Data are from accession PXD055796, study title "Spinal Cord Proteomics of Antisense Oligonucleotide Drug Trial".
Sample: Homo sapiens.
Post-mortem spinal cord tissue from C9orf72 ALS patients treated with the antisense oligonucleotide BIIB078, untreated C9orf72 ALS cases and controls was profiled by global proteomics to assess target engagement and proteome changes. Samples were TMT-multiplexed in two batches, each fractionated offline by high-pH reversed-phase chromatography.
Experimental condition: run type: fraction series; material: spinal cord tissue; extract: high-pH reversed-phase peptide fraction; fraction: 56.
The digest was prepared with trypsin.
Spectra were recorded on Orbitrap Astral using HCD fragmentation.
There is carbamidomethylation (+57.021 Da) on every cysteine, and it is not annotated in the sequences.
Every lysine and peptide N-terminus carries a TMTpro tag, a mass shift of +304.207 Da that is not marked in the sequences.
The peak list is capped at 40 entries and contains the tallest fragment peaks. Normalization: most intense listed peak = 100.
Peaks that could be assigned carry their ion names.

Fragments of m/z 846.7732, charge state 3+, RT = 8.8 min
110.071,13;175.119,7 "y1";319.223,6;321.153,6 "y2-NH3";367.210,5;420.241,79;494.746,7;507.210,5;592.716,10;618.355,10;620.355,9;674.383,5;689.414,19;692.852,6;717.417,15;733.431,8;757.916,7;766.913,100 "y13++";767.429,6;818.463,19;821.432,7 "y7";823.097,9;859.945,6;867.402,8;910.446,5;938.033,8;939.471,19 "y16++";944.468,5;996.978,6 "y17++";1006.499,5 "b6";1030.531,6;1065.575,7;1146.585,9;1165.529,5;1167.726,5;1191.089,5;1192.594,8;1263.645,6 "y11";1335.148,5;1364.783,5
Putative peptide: LQDETN[Deamidated]LRLEAENNLAAYR
Reliability: 0.80
Lower-ranked matches: none close
Neutral mass: 2537.298 Da